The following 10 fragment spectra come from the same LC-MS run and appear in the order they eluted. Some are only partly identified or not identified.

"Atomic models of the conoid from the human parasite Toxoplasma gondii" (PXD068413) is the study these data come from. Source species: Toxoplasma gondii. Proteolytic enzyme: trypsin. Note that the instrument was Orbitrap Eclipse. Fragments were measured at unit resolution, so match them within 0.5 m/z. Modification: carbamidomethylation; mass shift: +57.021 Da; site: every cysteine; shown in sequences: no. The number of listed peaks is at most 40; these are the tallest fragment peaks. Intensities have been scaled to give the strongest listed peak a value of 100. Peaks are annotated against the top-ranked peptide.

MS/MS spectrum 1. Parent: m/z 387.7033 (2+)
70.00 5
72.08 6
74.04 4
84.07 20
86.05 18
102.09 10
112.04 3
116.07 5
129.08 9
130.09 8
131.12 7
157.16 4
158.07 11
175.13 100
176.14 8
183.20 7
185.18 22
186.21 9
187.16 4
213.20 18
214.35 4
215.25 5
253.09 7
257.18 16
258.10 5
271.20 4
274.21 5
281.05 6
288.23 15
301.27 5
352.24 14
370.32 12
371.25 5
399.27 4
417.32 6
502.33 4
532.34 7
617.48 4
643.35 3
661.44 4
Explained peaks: none made
ID: none found

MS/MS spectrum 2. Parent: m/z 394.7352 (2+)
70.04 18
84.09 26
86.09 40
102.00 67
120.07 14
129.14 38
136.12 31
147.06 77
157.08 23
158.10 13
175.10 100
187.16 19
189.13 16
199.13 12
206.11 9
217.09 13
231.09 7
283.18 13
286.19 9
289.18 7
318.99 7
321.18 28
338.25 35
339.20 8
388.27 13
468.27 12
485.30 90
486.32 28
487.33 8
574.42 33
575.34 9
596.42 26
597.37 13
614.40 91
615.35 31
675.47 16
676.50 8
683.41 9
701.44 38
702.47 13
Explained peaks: y1 (175.10) | b7 (614.40) | y7^2+ (338.25) | y6 (574.42) | b7 M+1 (615.35) | b7-H2O (596.42) | y1-H2O (157.08) | a2 (187.16) | y7 (675.47) | y4 (388.27) | b7-H2O M+1 (597.37) | y6 M+1 (575.34) | y5 (487.33) | y7 M+1 (676.50) | y3 (289.18)
ID: ITSVVGGR
Certainty: 95%
Next best: -
Mods: none; Precursor error: +0.8 ppm; Explained intensity: 41%; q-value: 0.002; Protein's organism: Toxoplasma gondii

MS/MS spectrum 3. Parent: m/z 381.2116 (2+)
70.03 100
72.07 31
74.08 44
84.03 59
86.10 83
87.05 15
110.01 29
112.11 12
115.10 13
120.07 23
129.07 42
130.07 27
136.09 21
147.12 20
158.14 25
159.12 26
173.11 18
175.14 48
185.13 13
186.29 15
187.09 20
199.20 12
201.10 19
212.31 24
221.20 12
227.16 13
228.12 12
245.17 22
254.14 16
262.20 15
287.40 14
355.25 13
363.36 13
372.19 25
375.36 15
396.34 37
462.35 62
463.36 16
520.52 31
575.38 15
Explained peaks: none made
ID: no reliable match

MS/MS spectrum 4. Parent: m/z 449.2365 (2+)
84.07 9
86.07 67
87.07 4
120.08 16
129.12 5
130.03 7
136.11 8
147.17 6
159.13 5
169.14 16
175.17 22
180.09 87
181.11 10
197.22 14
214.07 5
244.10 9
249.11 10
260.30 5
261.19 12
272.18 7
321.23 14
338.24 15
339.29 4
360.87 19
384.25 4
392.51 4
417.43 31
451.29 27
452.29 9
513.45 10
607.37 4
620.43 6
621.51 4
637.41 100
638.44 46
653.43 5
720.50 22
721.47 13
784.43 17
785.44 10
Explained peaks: none made
ID: no peptide assigned

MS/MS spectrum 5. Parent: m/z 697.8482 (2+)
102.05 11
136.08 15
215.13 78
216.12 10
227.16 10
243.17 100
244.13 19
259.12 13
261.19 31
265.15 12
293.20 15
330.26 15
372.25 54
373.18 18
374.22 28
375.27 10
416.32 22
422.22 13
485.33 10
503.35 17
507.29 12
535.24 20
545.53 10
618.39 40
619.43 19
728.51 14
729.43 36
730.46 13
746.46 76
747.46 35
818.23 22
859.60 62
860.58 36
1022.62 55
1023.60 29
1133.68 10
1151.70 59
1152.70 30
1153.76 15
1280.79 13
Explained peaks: none made
ID: none found

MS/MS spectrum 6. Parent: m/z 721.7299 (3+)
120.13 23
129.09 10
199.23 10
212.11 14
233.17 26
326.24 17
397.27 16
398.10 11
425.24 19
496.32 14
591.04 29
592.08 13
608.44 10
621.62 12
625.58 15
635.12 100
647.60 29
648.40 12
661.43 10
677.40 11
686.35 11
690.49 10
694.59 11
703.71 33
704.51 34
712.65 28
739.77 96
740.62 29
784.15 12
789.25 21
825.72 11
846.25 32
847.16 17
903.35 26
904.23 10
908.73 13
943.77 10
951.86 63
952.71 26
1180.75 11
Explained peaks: none made
ID: unassigned

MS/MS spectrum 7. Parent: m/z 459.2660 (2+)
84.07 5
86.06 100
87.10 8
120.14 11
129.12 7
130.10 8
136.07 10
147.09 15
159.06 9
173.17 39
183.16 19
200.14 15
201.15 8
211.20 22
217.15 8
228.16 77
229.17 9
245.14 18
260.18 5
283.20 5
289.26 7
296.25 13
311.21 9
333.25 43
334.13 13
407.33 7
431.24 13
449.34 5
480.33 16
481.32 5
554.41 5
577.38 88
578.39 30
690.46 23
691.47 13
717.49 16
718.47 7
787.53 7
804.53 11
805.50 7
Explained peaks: y4 (577.38) | b2 (228.16) | y2 (333.25) | y4 M+1 (578.39) | y5 (690.46) | b2-NH3 (211.20) | y3 (480.33) | y1 (147.09) | a2 (200.14) | y5 M+1 (691.47) | imm F (120.14) | y6 (804.53) | imm W (159.06) | y1-NH3 (130.10) | y6 M+1 (805.50) | y1-H2O (129.12) | y4^2+ (289.26) | y6-NH3 (787.53) | y3 M+1 (481.32)
ID: LNIPFWK
Certainty: 95%
Next best: -
Mods: none; Precursor error: +0.4 ppm; Explained intensity: 56%; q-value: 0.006; Protein's organism: Toxoplasma gondii

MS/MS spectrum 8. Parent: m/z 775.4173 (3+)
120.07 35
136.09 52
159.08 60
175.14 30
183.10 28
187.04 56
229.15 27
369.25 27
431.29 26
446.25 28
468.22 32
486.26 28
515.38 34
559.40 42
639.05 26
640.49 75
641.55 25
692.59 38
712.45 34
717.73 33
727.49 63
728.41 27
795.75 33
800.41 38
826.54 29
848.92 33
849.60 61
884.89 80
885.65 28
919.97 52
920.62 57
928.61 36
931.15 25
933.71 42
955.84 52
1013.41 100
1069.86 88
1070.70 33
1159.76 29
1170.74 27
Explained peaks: y18^2+ (1013.41) | y19^2+ (1069.86) | y15^2+ (884.89) | a2 (159.08) | b2 (187.04) | y17^2+ (955.84) | y16^2+ (919.97) | y4 (559.40) | y6 (800.41) | y7 (928.61) | y14^2+ (848.92) | y1 (175.14) | b5 (486.26) | y9 (1170.74) | y3 (431.29)
ID: SVLDAAAAQAQKEIQQLQQQR
Certainty: 99%
Next best: -
Mods: none; Precursor error: +2.4 ppm; Explained intensity: 45%; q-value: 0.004; Protein's organism: Toxoplasma gondii

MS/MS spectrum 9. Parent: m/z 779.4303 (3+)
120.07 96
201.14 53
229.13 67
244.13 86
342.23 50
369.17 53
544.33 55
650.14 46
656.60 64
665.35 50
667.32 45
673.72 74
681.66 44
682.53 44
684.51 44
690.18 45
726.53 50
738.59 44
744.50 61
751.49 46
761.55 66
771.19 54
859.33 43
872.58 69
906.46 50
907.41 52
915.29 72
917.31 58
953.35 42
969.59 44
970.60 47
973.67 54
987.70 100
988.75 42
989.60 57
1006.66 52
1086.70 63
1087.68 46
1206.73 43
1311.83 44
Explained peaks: y9 (987.70) | y2 (244.13) | y8 (872.58) | b2 (229.13) | y10 (1086.70) | a2 (201.14) | b3 (342.23) | y10 M+1 (1087.68) | y6 (684.51) | y9 M+1 (988.75)
ID: VELVNDGPVTILVDSTQAQLPK
Certainty: 90%
Next best: -
Mods: none; Precursor error: +2.4 ppm; Explained intensity: 28%; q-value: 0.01; Protein's organism: Toxoplasma gondii

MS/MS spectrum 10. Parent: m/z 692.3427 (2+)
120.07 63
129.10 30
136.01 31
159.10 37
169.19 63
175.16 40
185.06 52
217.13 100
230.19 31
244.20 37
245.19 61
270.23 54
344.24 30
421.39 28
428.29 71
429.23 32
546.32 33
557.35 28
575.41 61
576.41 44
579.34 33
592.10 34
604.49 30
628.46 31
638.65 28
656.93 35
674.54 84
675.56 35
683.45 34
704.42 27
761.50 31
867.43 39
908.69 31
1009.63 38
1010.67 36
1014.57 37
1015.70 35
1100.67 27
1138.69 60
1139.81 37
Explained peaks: none made
ID: none found